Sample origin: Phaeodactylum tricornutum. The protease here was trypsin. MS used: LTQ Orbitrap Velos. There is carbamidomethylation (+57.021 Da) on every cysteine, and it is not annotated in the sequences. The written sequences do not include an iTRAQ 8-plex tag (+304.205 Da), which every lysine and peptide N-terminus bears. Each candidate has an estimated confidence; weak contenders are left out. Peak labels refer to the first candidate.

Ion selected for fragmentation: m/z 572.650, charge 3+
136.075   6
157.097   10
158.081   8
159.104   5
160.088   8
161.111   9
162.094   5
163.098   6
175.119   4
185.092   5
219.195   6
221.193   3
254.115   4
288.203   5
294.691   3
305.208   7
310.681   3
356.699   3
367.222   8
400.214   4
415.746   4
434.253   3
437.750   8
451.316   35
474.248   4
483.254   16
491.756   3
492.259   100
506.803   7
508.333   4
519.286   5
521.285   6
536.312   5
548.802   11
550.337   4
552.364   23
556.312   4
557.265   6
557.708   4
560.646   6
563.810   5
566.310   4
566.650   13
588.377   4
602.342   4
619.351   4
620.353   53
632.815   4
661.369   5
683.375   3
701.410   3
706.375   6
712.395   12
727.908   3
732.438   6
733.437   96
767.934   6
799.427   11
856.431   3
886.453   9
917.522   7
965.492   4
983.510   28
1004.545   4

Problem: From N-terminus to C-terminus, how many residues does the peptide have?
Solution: The peptide has 10 residues.

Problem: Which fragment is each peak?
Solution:
int PS-CO 157.097
int PS 185.092
y3++ 356.699
y4++ 400.214
b1 434.253
y1 451.316
y6-H2O++ 483.254
y6++ 492.259
b2 521.285
y7++ 548.802
y2 552.364
parent-H2O+++ 566.650
b3-H2O 602.342
b3 620.353
y3 712.395
b4 733.437
y4 799.427
y5 886.453
b6 917.522
y6-H2O 965.492
y6 983.510
b7 1004.545

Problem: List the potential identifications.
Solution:
1. ESVLPSSCTK - 0.99

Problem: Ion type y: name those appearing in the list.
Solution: y1, y2, y3, y4, y5, y6 and y7.

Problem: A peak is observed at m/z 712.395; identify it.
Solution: m/z 712.395 is labelled y3, which refers to the last 3 residues (CTK), charge 1+.

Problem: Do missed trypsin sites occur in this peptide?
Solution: Zero.

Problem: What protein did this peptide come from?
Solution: Transketolase (PTTT1_LOCUS46362, A0A8J9SVE5), residues 617 to 626; number of other genes with the same peptide: 1.